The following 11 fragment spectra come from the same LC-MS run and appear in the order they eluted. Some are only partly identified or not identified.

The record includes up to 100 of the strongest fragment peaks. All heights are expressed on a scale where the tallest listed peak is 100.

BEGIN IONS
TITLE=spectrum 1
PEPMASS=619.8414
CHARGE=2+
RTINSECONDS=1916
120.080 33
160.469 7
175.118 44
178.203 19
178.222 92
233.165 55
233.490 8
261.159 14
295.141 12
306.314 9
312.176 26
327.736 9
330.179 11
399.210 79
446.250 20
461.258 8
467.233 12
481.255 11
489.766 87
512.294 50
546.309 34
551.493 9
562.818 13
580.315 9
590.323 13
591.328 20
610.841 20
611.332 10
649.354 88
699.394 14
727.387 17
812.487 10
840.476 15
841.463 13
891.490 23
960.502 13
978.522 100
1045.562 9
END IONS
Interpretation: FLSK[+114.0429]HISHR, probability 99%
Peaks accounted for:
F immonium: 120.080
y1: 175.118
a2: 233.165
b2: 261.159
y2: 312.176
b3-H2O: 330.179
y3: 399.210
y6++: 446.250
int(SK[+114.0429]H): 467.233
y7-NH3++: 481.255
y7++: 489.766
y4: 512.294
y8++: 546.309
b4: 590.323
parent-H2O++: 610.841
parent-NH3++: 611.332
y5: 649.354
a5: 699.394
b5: 727.387
b6: 840.476
y6: 891.490
y7-H2O: 960.502
y7: 978.522

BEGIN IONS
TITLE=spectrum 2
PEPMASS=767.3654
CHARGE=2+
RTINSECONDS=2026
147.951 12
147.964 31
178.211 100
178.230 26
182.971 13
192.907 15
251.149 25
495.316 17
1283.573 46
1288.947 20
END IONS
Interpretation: IHQETFGK[+114.0429]SGC[+57.0215]R, probability 60%
Peaks accounted for:
b2: 251.149
y10: 1283.573

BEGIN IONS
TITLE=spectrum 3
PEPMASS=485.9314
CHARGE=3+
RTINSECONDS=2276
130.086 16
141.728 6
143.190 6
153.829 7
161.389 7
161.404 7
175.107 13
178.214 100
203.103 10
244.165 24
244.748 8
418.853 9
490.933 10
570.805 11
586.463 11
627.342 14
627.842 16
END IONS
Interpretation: TTIESHTK[+114.0429]SLPK, probability 90%
Peaks accounted for:
y1-NH3: 130.086
a2: 175.107
b2: 203.103
y2: 244.165
y9++: 570.805
y10++: 627.342
y10++ iso1: 627.842

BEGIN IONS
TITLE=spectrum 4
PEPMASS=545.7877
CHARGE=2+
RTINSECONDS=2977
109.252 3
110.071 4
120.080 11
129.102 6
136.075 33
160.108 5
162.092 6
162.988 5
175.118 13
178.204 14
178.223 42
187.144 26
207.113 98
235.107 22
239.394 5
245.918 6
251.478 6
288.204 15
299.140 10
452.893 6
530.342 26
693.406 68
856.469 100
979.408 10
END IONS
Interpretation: SFYYK[+114.0429]LR, probability 99%
Peaks accounted for:
F immonium: 120.080
Y immonium: 136.075
y1: 175.118
a2: 207.113
b2: 235.107
y2: 288.204
y3: 530.342
y4: 693.406
y5: 856.469

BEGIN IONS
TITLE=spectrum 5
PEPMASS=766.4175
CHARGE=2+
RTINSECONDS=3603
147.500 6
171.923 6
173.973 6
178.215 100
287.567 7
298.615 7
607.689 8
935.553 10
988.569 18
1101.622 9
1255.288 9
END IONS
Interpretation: MAEVIGSK[+114.0429]LNISR, probability 60%
Peaks accounted for:
y8: 988.569
y9: 1101.622

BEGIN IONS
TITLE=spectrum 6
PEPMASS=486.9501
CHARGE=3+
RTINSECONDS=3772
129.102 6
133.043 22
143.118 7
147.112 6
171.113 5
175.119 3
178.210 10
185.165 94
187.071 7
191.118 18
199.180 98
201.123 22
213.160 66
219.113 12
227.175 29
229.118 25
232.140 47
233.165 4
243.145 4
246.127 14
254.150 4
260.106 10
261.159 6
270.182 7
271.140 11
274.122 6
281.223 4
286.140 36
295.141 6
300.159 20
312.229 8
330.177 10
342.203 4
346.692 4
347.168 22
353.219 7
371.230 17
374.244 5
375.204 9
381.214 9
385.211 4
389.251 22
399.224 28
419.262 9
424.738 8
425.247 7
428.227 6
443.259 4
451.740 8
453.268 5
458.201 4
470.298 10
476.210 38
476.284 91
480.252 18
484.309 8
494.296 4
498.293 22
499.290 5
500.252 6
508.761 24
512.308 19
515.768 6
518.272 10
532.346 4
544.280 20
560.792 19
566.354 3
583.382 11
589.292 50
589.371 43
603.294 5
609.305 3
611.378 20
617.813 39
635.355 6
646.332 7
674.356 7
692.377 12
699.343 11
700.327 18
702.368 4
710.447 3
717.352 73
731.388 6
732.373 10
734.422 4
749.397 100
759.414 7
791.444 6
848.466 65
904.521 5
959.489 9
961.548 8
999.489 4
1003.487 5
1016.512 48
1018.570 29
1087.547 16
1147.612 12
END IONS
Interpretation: VLVEGIVC[+57.0215]ISK[+114.0429]K, probability 98%
Peaks accounted for:
y1-H2O: 129.102
C(cam) immonium: 133.043
y1: 147.112
a2: 185.165
b2: 213.160
int(GIV): 270.182
int(VEG): 286.140
b3: 312.229
int(LVE): 342.203
y5++: 375.204
y2: 389.251
int(LVEG): 399.224
y6++: 424.738
int(ISK[+114.0429]): 443.259
a5: 470.298
y3: 476.284
b5: 498.293
a6: 583.382
y4: 589.371
int(C[+57.0215]ISK[+114.0429]): 603.294
b6: 611.378
b7: 710.447
y5-H2O: 731.388
y5-NH3: 732.373
y5: 749.397
y6: 848.466
y7: 961.548
y8: 1018.570
y9: 1147.612

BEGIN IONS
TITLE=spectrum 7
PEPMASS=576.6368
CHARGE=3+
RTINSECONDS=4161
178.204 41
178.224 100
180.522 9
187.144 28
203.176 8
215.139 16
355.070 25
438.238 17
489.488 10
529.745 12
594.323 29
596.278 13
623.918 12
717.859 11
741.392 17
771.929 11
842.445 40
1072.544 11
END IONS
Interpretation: TLK[+114.0429]SGDGITFGVFGSK, probability 90%
Peaks accounted for:
a2: 187.144
b2: 215.139
y4: 438.238
y6: 594.323
y7: 741.392
y8: 842.445

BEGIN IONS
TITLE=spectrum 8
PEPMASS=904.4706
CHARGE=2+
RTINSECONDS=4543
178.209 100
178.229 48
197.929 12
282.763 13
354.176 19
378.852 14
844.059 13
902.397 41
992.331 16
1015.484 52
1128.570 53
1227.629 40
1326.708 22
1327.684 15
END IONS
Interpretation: [-17.0265]-QK[+114.0429]QVVILSQDSFYR, probability 90%
Peaks accounted for:
b2: 354.176
y7: 902.397
y8: 1015.484
y9: 1128.570
y10: 1227.629
y11: 1326.708

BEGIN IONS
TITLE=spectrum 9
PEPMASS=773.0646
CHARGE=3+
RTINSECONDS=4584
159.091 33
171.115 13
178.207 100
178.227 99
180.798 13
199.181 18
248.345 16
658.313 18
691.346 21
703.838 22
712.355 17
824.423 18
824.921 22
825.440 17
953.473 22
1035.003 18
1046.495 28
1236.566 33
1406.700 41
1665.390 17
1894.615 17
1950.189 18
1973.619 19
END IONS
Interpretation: LLWEQLQGLESSK[+114.0429]QAETSR, probability 60%
Peaks accounted for:
W immonium: 159.091
a2: 199.181
y6: 691.346
y12++: 703.838
y14++: 824.423
y14++ iso1: 824.921
y10: 1236.566
y12: 1406.700

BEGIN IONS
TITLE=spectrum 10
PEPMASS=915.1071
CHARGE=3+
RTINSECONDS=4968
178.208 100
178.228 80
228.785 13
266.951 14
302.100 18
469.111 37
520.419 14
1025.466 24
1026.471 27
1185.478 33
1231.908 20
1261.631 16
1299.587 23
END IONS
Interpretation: TTK[+114.0429]QEPMLFALAIC[+57.0215]SQC[+57.0215]SDISTK, probability 60%
Peaks accounted for:
y9: 1025.466
y9 iso1: 1026.471
y10: 1185.478
b10: 1261.631

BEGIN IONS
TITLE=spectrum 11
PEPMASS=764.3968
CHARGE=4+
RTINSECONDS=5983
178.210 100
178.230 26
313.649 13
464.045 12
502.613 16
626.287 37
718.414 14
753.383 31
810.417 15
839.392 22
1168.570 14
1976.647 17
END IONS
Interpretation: IDFLNK[+114.0429]AEFLMIPAGLNTLNVPGC[+57.0215]HR, probability 60%
Peaks accounted for:
y5++: 313.649
y5: 626.287
y14++: 753.383
y7: 839.392

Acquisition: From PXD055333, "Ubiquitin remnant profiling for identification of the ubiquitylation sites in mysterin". This sample is of Homo sapiens origin. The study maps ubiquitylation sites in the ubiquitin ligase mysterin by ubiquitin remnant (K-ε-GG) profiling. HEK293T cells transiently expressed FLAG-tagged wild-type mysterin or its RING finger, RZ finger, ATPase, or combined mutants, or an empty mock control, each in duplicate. The sample: strain: HEK293T; material: cells; genotype: mysterin ATPase mutant (K2426A/K2775A) overexpression; extract: K-ε-GG ubiquitin remnant peptide enrichment. Cleavage enzyme: trypsin. Instrument used: Orbitrap Fusion Lumos. Fragmentation used: HCD.